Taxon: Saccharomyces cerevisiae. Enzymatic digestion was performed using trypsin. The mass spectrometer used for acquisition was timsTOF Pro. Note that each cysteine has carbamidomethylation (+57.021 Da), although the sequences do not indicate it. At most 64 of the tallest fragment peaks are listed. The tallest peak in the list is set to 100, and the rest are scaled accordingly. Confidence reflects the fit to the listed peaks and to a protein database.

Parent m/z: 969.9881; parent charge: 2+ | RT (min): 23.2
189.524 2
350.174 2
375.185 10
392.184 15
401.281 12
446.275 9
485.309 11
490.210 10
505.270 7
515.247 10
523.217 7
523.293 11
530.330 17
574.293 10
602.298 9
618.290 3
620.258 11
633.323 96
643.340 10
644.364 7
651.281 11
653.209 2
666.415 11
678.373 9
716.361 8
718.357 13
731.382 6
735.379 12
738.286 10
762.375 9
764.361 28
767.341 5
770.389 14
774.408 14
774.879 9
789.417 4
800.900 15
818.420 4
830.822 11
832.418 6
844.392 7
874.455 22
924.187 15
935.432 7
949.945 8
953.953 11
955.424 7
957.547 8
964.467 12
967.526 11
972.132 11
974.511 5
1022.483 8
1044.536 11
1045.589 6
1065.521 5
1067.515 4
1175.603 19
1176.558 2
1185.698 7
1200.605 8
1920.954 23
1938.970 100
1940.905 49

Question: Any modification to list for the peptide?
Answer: None.

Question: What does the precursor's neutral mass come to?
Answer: First m/z − 1.00728, then × 2: 1937.962 Da.

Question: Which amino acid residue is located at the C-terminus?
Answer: Arginine, R.

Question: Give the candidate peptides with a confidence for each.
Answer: IYDLQMMGITENELIR [99%]

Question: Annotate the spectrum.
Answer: parent at 1938.970 | b(5) at 633.323 | b(6) at 764.361 | y(7) at 874.455 | y(10) at 1175.603 | y(4) at 530.330 | b(3) at 392.184 | y(13)^2 at 774.408 | y(3) at 401.281 | y(5) at 644.364 | b(4) at 505.270 | b(9) at 1065.521

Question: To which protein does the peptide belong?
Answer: Vacuolar membrane-associated protein IML1 (IML1, P47170), residues 522 to 537.

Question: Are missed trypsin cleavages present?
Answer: Missed sites: 0.

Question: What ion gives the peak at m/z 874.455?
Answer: The identity of the m/z 874.455 peak is y(7): the last 7 residues (TENELIR), charge 1+.

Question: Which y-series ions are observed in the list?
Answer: y3, y4, y5, y7, y10 and y13.